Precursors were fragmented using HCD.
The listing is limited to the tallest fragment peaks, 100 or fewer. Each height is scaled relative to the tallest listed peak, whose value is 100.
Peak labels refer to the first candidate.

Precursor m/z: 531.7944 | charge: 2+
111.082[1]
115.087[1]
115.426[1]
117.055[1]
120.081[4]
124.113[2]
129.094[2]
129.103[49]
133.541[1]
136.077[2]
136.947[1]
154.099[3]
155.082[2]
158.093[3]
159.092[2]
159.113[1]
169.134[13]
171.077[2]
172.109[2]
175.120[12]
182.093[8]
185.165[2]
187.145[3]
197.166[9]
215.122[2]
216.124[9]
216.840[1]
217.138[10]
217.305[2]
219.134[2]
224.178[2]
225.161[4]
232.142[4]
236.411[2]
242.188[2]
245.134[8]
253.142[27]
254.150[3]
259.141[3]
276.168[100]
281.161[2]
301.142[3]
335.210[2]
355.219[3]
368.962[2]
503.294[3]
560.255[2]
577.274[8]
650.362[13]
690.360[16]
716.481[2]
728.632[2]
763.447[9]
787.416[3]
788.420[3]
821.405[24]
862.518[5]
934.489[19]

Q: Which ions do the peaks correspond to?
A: y1+ +R at 175.120 | y2+ +T at 276.168 | y4+ +WD at 577.274 | y5+ +I at 690.360 | y6+ +M at 821.405 | y7+ +L at 934.489 | b2+ +KL at 242.188 | b6+ at 787.416 | y1-NH3+ at 158.093 | y2-NH3+ at 259.141 | y4-NH3+ at 560.255 | b2-H2O+ at 224.178 | b2-NH3+ at 225.161 | b3-H2O+ at 355.219 | LM-CO internal at 217.138 | LM internal at 245.134 | imm W at 159.092

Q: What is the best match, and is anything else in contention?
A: KLMIWDTR
Est. probability: 99%

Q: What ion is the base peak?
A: The signal at m/z 276.168 corresponds to y2+, namely the last 2 residues (TR), charge 1+.